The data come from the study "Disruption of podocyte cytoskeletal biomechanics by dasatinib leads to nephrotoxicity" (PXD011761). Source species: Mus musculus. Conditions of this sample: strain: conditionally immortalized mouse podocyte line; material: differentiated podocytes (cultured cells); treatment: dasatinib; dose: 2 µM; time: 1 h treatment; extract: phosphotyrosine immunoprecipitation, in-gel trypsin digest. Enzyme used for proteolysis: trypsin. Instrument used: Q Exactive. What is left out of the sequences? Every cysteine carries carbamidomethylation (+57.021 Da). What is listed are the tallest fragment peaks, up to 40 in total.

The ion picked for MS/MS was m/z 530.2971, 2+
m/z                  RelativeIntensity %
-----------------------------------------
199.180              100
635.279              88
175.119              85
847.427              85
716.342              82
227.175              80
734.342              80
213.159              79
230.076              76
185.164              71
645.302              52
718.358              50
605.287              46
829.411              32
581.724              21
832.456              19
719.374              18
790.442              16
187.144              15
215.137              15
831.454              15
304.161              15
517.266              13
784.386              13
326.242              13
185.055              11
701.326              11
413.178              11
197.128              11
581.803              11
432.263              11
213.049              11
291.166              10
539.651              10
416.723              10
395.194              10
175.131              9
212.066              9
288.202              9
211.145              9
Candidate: VLLVAMEER
How sure: 99%
Could also be: none in contention
PTMs: none
Chemical formula: C46H82N12O14S
Explained intensity: 61%
Cleavages seen: 5 of 8
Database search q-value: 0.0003
Protein: Aldehyde dehydrogenase family 3 member B1 (Aldh3b1, Q80VQ0)
Protein positions: 453-461
Species: Mus musculus
Observed mass: 1058.580 Da
Assigned peaks: 175.119 y1, 185.164 a2, 199.180 int. LL-CO, 213.159 b2, 227.175 int. LL, 304.161 y2, 326.242 b3, 635.279 y5, 716.342 y6-H2O, 734.342 y6, 829.411 y7-H2O, 847.427 y7